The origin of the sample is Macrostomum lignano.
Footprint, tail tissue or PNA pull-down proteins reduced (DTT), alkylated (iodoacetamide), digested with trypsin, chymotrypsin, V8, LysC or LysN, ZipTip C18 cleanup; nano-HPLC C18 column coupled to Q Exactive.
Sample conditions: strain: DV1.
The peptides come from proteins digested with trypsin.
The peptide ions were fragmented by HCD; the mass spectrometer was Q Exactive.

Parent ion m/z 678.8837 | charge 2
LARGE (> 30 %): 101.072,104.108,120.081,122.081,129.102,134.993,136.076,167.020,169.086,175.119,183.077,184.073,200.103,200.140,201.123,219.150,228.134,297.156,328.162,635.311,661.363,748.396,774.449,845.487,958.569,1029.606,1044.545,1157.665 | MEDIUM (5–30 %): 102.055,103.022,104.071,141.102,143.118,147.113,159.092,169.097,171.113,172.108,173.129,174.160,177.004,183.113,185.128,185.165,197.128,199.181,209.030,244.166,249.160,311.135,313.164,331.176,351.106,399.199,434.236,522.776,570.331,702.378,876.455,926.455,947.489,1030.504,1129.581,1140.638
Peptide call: AQQALAINITASR
Estimated probability: 0.99
Chemical formula: C57H101N19O19 | Precursor mass error: +0.5 ppm | Share of listed intensity explained: 34% | Neutral mass: 1355.753 Da | Order taken from the database: A1-Q2, N8-I9, T10-S12
Marked peaks: 101.072 (imm(Q)); 172.108 (a2); 175.119 (y1); 183.077 (b2-NH3); 200.103 (b2); 311.135 (b3-NH3); 328.162 (b3); 399.199 (b4); 434.236 (y4); 570.331 (y11-H2O 2+); 661.363 (y6); 774.449 (y7); 845.487 (y8); 958.569 (y9); 1029.606 (y10); 1140.638 (y11-NH3); 1157.665 (y11)